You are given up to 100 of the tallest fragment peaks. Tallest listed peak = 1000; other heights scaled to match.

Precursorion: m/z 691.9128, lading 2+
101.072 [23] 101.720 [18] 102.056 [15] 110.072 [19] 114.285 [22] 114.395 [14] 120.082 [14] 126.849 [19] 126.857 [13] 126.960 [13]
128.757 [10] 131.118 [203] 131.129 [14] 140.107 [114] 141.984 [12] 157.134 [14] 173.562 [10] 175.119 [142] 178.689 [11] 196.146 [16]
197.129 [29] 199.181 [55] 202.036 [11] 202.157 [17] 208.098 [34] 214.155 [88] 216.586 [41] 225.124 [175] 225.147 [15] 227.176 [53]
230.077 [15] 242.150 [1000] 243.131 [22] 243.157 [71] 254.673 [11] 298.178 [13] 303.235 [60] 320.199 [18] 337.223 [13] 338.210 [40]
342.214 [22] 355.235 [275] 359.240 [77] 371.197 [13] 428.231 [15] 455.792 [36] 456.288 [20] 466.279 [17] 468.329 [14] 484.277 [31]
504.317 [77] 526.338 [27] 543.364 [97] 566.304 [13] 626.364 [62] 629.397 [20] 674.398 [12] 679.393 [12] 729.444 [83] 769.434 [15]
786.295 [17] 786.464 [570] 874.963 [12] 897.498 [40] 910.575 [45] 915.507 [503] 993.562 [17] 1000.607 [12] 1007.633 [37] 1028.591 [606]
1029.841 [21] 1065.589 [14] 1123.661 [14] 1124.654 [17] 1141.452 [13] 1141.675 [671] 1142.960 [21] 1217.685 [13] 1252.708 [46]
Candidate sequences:
  IQILEGWK[+56.0262]K[+56.0262]R | 0.90
Bonds covered: 8 of 9; Protein: NAD(P)H dehydrogenase [quinone] 1 (NQO1, P15559)
Peak identities:
mz,ion
101.072,immonium Q
102.056,immonium E
175.119,y1
199.181,internal-IL-CO
214.155,a2
225.124,b2-NH3
227.176,internal-IL
242.150,b2
337.223,b3-H2O
338.210,b3-NH3
342.214,y2-NH3
355.235,b3
359.240,y2
428.231,internal-GWK[+56.0262]
484.277,internal-QILE
526.338,y3-NH3
543.364,y3
626.364,y9-H2O^2+
729.444,y4
769.434,y5-NH3
786.464,y5
897.498,y6-H2O
915.507,y6
1028.591,y7
1123.661,y8-H2O
1124.654,y8-NH3
1141.675,y8
1252.708,y9-NH3

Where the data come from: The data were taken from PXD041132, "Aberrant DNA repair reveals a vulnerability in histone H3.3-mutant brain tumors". Biological source: Homo sapiens. The study asks how pediatric glioma histone H3.3 mutations (K27M, G34R, G34V) affect histone modifications alongside aberrant DNA repair. U2OS cells expressing SNAP-tagged wild-type or mutant H3.3 were extracted, and histone bands were profiled for post-translational modifications by label-free LC-MS/MS, with solvent blanks included. Sample conditions: strain: U2OS; material: cells (histone gel bands from total extract). Protease for the digest: trypsin. For these measurements the instrument was Q Exactive HF and fragmentation was done by HCD.